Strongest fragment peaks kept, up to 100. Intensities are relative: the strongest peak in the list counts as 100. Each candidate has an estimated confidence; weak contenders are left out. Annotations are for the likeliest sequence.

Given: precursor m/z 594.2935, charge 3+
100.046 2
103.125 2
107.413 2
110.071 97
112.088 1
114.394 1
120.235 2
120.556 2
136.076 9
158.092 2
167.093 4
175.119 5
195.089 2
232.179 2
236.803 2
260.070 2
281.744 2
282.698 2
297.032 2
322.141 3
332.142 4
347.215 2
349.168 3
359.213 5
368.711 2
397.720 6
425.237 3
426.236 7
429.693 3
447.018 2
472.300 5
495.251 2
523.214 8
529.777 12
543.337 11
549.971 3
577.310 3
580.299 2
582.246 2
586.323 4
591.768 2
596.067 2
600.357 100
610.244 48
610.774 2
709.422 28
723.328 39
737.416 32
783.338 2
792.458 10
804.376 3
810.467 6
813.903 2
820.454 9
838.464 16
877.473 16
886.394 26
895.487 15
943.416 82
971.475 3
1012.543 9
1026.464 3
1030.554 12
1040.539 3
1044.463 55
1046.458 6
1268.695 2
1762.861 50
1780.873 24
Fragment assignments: 175.12 -> y1 | 349.17 -> y2 | 523.21 -> y3 | 610.24 -> y4 | 723.33 -> y5 | 886.39 -> y6 | 943.42 -> y7 | 1044.46 -> y8 | 359.21 -> b1 | 472.30 -> b2 | 543.34 -> b3 | 600.36 -> b4 | 737.42 -> b5 | 838.46 -> b6 | 895.49 -> b7 | 529.78 -> b8++ | 586.32 -> b9++ | 158.09 -> y1-NH3 | 332.14 -> y2-NH3 | 1026.46 -> y8-H2O | 610.77 -> y10-H2O++ | 820.45 -> b6-H2O | 877.47 -> b7-H2O | 1040.54 -> b8-H2O | 577.31 -> b9-H2O++ | 709.42 -> a5 | 810.47 -> a6 | 1780.87 -> precursor | 167.09 -> int GH-CO | 195.09 -> int GH | 322.14 -> int TGY | 110.07 -> Imm-H | 112.09 -> Imm-R-NH3 | 136.08 -> Imm-Y
Likeliest peptide: [TMT6plex]-ELAGHTGYLSC[Propionamide]C[Propionamide]R
Conf.: 99%
Modifications: a TMT 6/10/11-plex tag on the N-terminus, propionamide on C11 and propionamide on C12; Molecular formula: C72[13C]4H122N21[15N]O23S2; Theoretical neutral mass: 1779.8599 Da; Source protein: Guanine nucleotide-binding protein G(I)/G(S)/G(T) subunit beta-1 (Gnb1, P62874); Position in protein: 138-150; Order not shown by the fragments: none

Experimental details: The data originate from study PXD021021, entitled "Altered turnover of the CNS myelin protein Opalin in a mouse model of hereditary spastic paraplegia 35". Source organism: Mus musculus. Sample details: material: brain myelin; mixed conditions: wild type and FA2H knockout at 6, 13 and 17 months. Enzyme: trypsin. MS/MS acquired on LTQ Orbitrap Velos. These are deconvoluted peaks, so an ion of higher charge, the precursor included, can appear at its 1+ m/z.